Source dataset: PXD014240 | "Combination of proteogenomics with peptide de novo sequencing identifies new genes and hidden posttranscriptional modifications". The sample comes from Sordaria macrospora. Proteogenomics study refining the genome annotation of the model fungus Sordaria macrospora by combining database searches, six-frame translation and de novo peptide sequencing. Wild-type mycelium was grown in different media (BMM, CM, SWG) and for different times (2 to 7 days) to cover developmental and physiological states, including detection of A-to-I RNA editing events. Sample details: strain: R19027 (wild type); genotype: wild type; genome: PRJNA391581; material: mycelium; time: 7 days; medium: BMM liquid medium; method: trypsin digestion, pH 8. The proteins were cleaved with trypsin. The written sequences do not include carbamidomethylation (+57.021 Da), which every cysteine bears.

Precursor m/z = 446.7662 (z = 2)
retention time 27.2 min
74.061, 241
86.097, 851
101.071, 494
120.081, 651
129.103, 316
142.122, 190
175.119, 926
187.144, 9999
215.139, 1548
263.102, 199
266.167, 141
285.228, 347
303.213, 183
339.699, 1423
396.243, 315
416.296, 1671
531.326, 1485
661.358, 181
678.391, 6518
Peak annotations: 74.061 -> a1; 86.097 -> L/I immonium; 120.081 -> F immonium; 175.119 -> y1; 187.144 -> a2; 215.139 -> b2; 263.102 -> FD internal; 266.167 -> y4^2; 303.213 -> y2; 339.699 -> y5^2; 396.243 -> y6^2; 416.296 -> y3; 531.326 -> y4; 661.358 -> y5-NH3; 678.391 -> y5
Assignment: TIFDIKR - high
Modified residues: none | Calculated mass: 891.5178 Da | Precursor mass error: +0.1 ppm | Share of listed intensity explained: 95% | Bond coverage: 6 of 6 | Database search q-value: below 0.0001 | Protein match: Endoplasmic reticulum chaperone BiP (SMACR_06157, A0A8S8ZYZ2) | Residues: 102-108 | Order not fixed by the main ion series: none